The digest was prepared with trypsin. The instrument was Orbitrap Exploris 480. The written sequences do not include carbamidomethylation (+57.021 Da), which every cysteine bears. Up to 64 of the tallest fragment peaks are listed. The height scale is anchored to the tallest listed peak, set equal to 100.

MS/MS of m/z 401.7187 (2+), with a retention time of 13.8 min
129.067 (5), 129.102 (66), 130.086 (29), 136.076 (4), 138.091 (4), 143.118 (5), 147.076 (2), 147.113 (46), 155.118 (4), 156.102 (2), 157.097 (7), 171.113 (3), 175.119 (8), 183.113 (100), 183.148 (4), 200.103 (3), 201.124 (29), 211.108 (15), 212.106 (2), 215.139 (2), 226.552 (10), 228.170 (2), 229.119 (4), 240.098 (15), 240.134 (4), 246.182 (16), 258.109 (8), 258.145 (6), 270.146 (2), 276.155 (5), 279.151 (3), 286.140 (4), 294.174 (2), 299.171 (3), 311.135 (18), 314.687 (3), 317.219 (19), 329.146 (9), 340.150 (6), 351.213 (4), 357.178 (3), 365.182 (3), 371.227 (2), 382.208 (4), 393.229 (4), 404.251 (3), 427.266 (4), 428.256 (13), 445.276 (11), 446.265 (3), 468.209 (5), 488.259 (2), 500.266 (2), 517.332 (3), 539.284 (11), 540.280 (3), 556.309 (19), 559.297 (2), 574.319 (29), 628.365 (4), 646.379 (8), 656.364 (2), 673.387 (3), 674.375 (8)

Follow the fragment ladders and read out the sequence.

Charge 2+ and m/z 401.7187 put the neutral mass of the precursor at 801.423 Da.

The y ladder begins at 19.018 (water plus a proton) and is read from the C-terminus:
y1 147.113: +128.095 = K
y2 246.182: +99.069 = V
y3 317.219: +71.037 = A
y4 445.276: +128.057 = Q
y5 574.319: +129.043 = E
y6 673.387: +99.068 = V
Delta (MH+ - last y): 129.04 = E

The matched peptide is EVEQAVK, calculated mass 801.423 Da.

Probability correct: 0.99
Fragment assignments: y_1-18 = 129.102, y_1-17 = 130.086, y_1 = 147.113, a_2 = 201.124, b_2-18 = 211.108, y_2-18 = 228.170, b_2 = 229.119, y_2 = 246.182, y_5-17^2 = 279.151, int. QAV = 299.171, int. EQA-18 = 311.135, y_3 = 317.219, int. EQA = 329.146, b_3-18 = 340.150, int. VEQ = 357.178, y_4-18 = 427.266, y_4 = 445.276, b_4-18 = 468.209, y_5-18 = 556.309, y_5 = 574.319, y_6-17 = 656.364, y_6 = 673.387